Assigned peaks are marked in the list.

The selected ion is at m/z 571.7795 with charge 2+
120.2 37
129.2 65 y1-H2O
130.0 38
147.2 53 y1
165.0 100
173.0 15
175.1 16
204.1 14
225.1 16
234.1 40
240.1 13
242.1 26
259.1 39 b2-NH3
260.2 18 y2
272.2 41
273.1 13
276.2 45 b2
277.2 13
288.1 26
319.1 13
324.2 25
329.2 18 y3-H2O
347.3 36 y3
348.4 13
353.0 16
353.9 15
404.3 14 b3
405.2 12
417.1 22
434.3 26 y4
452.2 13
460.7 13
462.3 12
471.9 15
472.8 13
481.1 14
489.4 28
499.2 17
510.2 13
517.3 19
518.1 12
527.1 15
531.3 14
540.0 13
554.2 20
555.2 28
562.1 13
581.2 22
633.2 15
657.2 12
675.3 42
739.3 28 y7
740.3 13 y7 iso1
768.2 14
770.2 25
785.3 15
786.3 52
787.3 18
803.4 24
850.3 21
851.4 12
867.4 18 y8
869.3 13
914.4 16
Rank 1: FQQGTM[Oxidation]SSLK
Estimated confidence: near certain
Calculated monoisotopic mass: 1141.5438 Da; Protein match: Mevalonate kinase (Mvk, Q9R008); Species: Mus musculus; Neutral mass: 1141.544 Da

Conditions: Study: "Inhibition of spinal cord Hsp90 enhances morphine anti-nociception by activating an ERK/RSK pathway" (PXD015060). The sample was obtained from Mus musculus. Sample details: material: spinal cord lysate; extract: SDS-PAGE gel slice, in-gel trypsin digest. Instrument = Orbitrap Fusion Lumos. Fragment masses are of low resolution, good to about 0.5 m/z.